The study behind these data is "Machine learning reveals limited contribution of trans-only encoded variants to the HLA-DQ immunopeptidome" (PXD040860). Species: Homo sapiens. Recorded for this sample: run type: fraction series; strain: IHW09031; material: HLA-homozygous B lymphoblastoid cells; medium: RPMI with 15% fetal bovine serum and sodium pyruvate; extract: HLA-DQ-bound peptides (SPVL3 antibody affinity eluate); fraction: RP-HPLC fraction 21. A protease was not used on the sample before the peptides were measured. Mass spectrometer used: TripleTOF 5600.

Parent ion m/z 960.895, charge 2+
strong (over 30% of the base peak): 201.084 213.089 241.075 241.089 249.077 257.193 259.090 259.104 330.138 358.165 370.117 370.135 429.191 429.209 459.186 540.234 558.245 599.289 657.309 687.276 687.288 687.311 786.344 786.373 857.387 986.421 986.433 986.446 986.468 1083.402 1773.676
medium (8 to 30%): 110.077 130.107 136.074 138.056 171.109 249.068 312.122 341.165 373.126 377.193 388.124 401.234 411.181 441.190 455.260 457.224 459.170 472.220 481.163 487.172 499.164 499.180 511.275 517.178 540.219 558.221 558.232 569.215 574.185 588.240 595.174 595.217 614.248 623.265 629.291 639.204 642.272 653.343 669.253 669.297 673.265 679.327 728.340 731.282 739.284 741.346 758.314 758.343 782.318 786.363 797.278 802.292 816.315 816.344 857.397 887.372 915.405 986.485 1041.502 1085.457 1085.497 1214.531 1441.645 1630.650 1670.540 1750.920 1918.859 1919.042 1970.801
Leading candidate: VAEEEEVAEVEEEEADD [almost certain]
PTMs: none
Chemical formula: C77H117N17O40
Theoretical neutral mass: 1919.7644 Da
Share of listed intensity explained: 16%
Bond coverage: 10 of 16
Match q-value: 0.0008
Source protein: Amyloid-beta precursor protein (APP, P05067)
Protein positions: 228-244
Taxon: Homo sapiens
Measured neutral mass: 1919.775 Da
Order not shown by the fragments: V1-A2, E12-A15
Fragment ions: b2 at 171.109, y2 at 249.068, b4-H2O at 411.181, b4 at 429.191, b5-H2O at 540.234, b5 at 558.245, b6-H2O at 669.253, b6 at 687.288, a7 at 758.343, b7 at 786.344, b8 at 857.387, b9 at 986.433, b10 at 1085.497, b11 at 1214.531